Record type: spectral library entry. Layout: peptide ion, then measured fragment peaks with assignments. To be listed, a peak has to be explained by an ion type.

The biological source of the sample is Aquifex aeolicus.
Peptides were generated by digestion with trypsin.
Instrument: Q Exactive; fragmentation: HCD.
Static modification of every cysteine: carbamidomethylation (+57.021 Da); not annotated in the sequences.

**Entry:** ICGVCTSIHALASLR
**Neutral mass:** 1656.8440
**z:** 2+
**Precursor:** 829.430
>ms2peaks
(1384.735 44) (y13)
(1228.639 100) (y11)
(1068.606 51) (y10)
(967.556 28) (y9)
(772.885 61) (y14(2+))
(767.451 48) (y7)
(693.371 39) (y13(2+) 13C)
(692.867 28) (y13(2+))
(630.394 30) (y6)
(430.210 25) (b4)
(331.142 57) (b3)
(175.119 22) (y1)
ID confidence: almost certain, 99%

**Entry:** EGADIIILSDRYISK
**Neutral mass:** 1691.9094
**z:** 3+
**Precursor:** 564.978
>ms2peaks
(1207.696 4) (y10)
(1094.613 11) (y9)
(981.534 30) (y8)
(963.529 4) (y8-H2O)
(868.449 27) (y7)
(851.440 3) (y7-NH3)
(850.442 3) (y7-H2O)
(730.388 100) (b13(2+))
(718.910 7) (y12(2+) 13C)
(718.413 6) (y12(2+))
(673.845 58) (b12(2+))
(666.395 5) (y5)
(661.399 8) (y11(2+) 13C)
(660.898 7) (y11(2+))
(604.357 32) (y10(2+))
(547.814 39) (y9(2+))
(491.271 20) (y8(2+))
(468.210 10) (b5-H2O)
(434.728 4) (y7(2+))
(355.125 38) (b4-H2O)
(240.098 4) (b3-H2O)
(234.146 12) (y2)
(229.119 6) (int. DI)
(227.175 16) (int. II)
(201.123 11) (int. LS)
(199.180 30) (int. II-CO)
(187.071 6) (b2)
(169.060 6) (b2-H2O)
ID confidence: almost certain, 99%

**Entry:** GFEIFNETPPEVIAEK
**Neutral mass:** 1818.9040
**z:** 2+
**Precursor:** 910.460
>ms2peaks
(1487.789 3) (y13 13C)
(1486.774 3) (y13)
(1373.692 25) (y12)
(1356.678 4) (y12-NH3)
(1226.623 23) (y11)
(1209.604 4) (y11-NH3)
(1112.585 12) (y10)
(1094.574 6) (y10-H2O)
(983.540 38) (y9)
(938.420 3) (b8)
(921.405 3) (b8-NH3)
(882.493 100) (y8)
(864.493 6) (y8-H2O)
(820.350 4) (b7-NH3)
(785.442 8) (y7)
(691.306 5) (b6-NH3)
(607.345 4) (int. PPEVIA)
(594.294 4) (b5)
(566.299 5) (a5)
(559.344 5) (y5)
(536.308 11) (int. PPEVI)
(460.276 10) (y4)
(447.225 11) (b4)
(423.224 9) (int. PPEV)
(419.227 4) (a4)
(391.161 4) (int. FNE)
(347.192 12) (y3)
(334.140 51) (b3)
(324.157 4) (int. PPE)
(306.145 3) (a3)
(277.118 3) (int. FE)
(276.156 3) (y2)
(262.118 4) (int. FN)
(261.160 3) (int. IF)
(244.092 3) (int. NE)
(243.133 3) (int. EI)
(233.164 3) (int. IF-CO)
(215.139 5) (int. EI-CO)
(205.097 43) (b2)
(177.102 23) (a2)
ID confidence: almost certain, 99%

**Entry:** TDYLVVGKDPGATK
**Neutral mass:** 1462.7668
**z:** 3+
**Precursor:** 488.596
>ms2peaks
(971.567 13) (y10)
(872.486 38) (y9)
(773.419 52) (y8)
(681.857 12) (y13(2+))
(588.301 20) (y6)
(542.818 14) (y11(2+))
(534.304 57) (y11-NH3(2+))
(486.279 25) (y10(2+))
(473.271 100) (y5)
(436.744 23) (y9(2+))
(392.179 13) (int. DYL)
(387.211 16) (y8(2+))
(380.145 13) (b3)
(376.220 19) (y4)
(319.196 11) (y3)
(217.082 26) (b2)
(189.087 31) (a2)
ID confidence: almost certain, 99%